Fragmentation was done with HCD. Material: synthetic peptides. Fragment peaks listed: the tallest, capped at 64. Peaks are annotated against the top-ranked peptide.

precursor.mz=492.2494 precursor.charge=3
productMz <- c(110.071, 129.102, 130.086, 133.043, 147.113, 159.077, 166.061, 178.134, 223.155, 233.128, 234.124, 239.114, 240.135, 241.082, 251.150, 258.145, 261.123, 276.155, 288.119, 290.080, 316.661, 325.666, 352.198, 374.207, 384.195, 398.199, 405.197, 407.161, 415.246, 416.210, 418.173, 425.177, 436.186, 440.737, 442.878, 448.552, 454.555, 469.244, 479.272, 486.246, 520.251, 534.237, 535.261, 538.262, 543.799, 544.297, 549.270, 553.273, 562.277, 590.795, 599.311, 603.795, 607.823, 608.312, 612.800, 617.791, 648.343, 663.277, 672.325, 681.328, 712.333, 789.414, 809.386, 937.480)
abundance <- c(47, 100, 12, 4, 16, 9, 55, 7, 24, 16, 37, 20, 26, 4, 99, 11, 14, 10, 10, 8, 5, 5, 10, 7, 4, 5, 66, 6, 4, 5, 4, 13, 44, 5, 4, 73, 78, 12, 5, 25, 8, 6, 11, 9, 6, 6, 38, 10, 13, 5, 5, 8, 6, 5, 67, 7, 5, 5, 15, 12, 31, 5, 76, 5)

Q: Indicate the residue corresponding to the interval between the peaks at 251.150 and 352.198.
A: The gap equals 101.048 and corresponds to threonine (T), which has a residue mass of 101.048.

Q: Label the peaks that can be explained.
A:
147.113 → y1 +K
276.155 → y2 +E
436.186 → y3 +C[Carbamidomethyl]
549.270 → y4 +I
712.333 → y5 +Y
809.386 → y6 +P
405.197 → y6^2
937.480 → y7 +K
469.244 → y7^2
562.277 → y9^2 +GE
612.800 → y10^2 +T
681.328 → y11^2 +H
454.555 → y11^3
251.150 → b2 +IH
352.198 → b3 +T
538.262 → b5 +GE
129.102 → y1-H2O
130.086 → y1-NH3
258.145 → y2-H2O
418.173 → y3-H2O
553.273 → y9-H2O^2
603.795 → y10-H2O^2
672.325 → y11-H2O^2
520.251 → b5-H2O
648.343 → b6-H2O
223.155 → a2
486.246 → prec-H2O^3
159.077 → int. TG
233.128 → int. PY-CO
239.114 → int. HT
261.123 → int. PY
288.119 → int. TGE
290.080 → int. C[Carbamidomethyl]E
374.207 → int. PYI
425.177 → int. HTGE
534.237 → int. PYIC[Carbamidomethyl]
663.277 → int. PYIC[Carbamidomethyl]E
110.071 → imm(H)
133.043 → imm(C(cam))

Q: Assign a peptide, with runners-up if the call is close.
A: IHTGEKPYIC[Carbamidomethyl]EK - 99%